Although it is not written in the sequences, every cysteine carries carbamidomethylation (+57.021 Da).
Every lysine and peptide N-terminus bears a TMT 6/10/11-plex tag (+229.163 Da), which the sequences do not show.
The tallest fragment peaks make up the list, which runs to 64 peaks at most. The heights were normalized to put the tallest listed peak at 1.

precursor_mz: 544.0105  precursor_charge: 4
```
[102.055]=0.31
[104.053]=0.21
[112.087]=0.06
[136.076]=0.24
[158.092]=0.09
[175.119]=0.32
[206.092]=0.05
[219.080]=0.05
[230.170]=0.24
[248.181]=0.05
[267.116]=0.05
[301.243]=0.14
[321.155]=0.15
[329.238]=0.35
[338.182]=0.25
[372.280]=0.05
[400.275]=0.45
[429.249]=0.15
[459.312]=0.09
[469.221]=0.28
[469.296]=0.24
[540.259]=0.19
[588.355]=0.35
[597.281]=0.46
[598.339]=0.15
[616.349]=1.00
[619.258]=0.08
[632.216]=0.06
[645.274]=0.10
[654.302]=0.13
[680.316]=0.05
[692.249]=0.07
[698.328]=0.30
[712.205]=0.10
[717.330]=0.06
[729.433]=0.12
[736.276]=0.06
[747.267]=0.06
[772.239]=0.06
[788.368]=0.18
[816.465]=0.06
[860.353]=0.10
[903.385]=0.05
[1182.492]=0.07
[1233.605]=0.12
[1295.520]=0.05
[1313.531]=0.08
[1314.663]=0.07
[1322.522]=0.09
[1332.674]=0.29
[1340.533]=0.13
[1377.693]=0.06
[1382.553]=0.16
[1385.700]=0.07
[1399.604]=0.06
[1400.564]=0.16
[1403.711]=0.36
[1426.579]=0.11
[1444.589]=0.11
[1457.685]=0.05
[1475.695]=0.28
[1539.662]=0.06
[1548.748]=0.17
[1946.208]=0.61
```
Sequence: VASELSMIYVDTGAMYR and a calcium ion in place of two protons (+37.947 Da), position not fixed by the fragments
P(correct): 0.90
Other candidates: none found
Taxon: Staphylococcus aureus
Labelled peaks: 175.119 (y1), 338.182 (y2), 469.221 (y3), 540.259 (y4), 597.281 (y5), 698.328 (y6), 1444.589 (y12), 329.238 (b1), 400.275 (b2), 616.349 (b4), 729.433 (b5), 816.465 (b6), 1475.695 (b11), 158.092 (y1-17), 321.155 (y2-17), 680.316 (y6-18), 1340.533 (y11-17), 1426.579 (y12-18), 1539.662 (y13-18), 469.296 (b3-18), 598.339 (b4-18), 1457.685 (b11-18), 301.243 (a1), 372.280 (a2), 459.312 (a3), 588.355 (a4), 219.080 (internal-SM), 102.055 (imm E), 104.053 (imm M), 112.087 (imm R-17), 136.076 (imm Y), 230.170 (tag ion)

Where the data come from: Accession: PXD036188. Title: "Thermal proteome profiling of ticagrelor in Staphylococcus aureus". Species sampled: Staphylococcus aureus. Recorded for this sample: tmt mix: ticagrelor doses and temperatures (2D thermal proteome profiling). Peptides were produced with trypsin as the protease. What were the spectra measured on? Q Exactive.